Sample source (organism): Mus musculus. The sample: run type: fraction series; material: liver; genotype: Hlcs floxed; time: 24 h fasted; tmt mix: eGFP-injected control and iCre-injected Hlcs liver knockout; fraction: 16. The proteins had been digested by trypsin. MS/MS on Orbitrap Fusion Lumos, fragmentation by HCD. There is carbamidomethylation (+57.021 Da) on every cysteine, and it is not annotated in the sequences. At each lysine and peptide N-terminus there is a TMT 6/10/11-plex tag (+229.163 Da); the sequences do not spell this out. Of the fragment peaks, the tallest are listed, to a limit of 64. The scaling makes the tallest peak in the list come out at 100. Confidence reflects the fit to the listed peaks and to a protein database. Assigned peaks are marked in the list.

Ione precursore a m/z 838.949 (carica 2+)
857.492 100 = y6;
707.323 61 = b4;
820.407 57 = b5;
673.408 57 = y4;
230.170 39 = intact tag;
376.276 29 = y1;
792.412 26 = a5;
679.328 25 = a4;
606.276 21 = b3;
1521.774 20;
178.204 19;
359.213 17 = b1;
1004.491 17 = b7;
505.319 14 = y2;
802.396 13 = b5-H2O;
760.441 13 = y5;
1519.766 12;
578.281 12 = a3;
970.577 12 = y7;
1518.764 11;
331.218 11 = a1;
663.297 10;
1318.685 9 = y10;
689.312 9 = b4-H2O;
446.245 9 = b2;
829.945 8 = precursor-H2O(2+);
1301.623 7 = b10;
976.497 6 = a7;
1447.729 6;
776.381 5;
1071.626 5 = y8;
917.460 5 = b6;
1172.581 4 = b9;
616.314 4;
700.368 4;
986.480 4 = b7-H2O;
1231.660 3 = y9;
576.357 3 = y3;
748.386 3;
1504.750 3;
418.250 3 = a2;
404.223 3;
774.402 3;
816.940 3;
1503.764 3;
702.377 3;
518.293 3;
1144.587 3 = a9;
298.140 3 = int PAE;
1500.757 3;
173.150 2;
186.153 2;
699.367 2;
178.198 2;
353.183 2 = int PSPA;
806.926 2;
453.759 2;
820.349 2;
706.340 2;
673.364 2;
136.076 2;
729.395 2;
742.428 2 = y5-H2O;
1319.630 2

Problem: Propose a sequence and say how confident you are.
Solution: ESCTLPSPAEK (prob. 99%)